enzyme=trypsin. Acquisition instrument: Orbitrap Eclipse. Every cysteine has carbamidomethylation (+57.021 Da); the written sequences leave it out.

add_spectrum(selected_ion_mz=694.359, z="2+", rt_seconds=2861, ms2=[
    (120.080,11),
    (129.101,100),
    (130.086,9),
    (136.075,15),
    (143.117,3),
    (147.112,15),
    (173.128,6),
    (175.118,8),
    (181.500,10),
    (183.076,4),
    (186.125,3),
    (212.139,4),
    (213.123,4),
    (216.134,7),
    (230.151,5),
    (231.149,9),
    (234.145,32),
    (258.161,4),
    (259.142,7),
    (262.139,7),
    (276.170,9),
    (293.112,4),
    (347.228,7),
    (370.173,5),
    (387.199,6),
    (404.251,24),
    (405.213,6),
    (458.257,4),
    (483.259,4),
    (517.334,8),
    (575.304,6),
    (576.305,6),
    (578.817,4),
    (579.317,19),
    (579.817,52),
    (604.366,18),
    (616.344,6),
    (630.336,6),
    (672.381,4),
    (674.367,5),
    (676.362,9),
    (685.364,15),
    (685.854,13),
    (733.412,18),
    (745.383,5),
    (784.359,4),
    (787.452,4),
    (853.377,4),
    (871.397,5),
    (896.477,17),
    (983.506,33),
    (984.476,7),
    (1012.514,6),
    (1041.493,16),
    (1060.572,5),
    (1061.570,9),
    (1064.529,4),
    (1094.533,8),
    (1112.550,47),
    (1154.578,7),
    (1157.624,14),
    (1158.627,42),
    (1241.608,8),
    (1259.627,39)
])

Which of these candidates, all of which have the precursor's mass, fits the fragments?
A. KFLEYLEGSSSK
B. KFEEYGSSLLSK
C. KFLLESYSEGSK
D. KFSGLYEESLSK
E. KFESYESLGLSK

E
Matched b and y ions: 7 for A, 11 for B, 7 for C, 9 for D and 19 for E.

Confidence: high
Assigned peaks: 129.10 is y1-H2O, 1112.55 is y10, 1259.63 is y11, 983.51 is y9, 234.15 is y2, 404.25 is y4, 733.41 is y7, 604.37 is y6, 896.48 is y8, 1041.49 is b9, 147.11 is y1, 136.08 is imm(Y), 685.36 is prec-H2O^2+, 685.85 is prec-NH3^2+, 120.08 is imm(F), 130.09 is y1-NH3, 276.17 is b2, 517.33 is y5, 1241.61 is b11, 1094.53 is y10-H2O, 1154.58 is b10, 347.23 is y3, 216.13 is y2-H2O, 259.14 is b2-NH3, 984.48 is b8, 387.20 is b3-H2O, 405.21 is b3, 871.40 is b7, 853.38 is b7-H2O, 258.16 is b2-H2O, 784.36 is b6, 293.11 is internal YE, 483.26 is y9-H2O^2+